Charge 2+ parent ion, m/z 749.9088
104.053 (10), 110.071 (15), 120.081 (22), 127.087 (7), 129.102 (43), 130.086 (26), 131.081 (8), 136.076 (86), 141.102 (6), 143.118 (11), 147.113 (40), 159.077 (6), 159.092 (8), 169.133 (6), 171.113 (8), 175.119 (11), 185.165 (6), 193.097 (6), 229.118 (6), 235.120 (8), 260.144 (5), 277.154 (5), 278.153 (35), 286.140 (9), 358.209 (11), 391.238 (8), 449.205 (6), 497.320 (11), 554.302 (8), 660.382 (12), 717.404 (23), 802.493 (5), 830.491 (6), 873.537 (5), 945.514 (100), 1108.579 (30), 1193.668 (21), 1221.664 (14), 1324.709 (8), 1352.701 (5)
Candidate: (cam)-RVALYGIDYLMK (uncertain)
Measured neutral mass: 1497.803 Da
Fragment matches:
ion	m/z
y1 +K	147.113
y2 +M	278.153
y3 +L	391.238
y4 +Y	554.302
b4	497.320
b5 +Y	660.382
b6 +G	717.404
b7 +I	830.491
b8 +D	945.514
b9 +Y	1108.579
b10 +L	1221.664
b11 +M	1352.701
y1-H2O	129.102
y1-NH3	130.086
y2-H2O	260.144
a7	802.493
a10	1193.668
a11	1324.709
int(VA-CO)	143.118
int(VA)	171.113
int(ID)	229.118
int(LY)	277.154
int(GID)	286.140
int(YGID)	449.205
M immonium	104.053
Y immonium	136.076

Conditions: Organism(s): Escherichia coli. For digestion, trypsin was used. Acquisition: HCD on Q Exactive.